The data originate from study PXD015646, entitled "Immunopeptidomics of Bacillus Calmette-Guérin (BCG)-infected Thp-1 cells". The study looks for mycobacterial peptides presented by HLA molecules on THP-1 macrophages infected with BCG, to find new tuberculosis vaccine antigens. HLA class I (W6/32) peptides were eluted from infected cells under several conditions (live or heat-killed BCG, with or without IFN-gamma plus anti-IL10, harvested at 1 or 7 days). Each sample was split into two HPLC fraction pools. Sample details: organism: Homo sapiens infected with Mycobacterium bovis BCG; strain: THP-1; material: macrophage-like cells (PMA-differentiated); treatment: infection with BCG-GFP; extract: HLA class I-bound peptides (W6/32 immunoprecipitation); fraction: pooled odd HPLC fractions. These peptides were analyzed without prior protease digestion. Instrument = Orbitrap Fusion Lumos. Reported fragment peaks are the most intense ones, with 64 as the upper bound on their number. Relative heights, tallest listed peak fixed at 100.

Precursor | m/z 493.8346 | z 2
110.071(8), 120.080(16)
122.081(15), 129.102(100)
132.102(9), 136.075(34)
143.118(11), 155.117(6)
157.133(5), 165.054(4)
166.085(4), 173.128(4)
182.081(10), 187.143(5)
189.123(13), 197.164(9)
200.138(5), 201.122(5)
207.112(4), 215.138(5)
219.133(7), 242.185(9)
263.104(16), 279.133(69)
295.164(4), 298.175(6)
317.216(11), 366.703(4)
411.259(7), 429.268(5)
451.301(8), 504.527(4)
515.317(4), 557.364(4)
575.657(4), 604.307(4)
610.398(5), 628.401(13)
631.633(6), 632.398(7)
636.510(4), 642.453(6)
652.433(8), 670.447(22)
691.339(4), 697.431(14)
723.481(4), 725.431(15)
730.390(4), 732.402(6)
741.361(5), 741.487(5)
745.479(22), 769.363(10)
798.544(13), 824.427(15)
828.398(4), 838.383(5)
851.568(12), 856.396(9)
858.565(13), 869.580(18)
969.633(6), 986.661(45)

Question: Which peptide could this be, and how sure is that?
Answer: KLLTTIKAV, 99%

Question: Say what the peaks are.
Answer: 189.12 -> y2 | 242.19 -> b2 | 317.22 -> y3 | 429.27 -> internal LLTT | 557.36 -> b5 | 632.40 -> y6 | 642.45 -> a6 | 652.43 -> b6-H2O | 670.45 -> b6 | 745.48 -> y7 | 798.54 -> b7 | 851.57 -> b8-H2O | 858.57 -> y8 | 869.58 -> b8 | 986.66 -> prec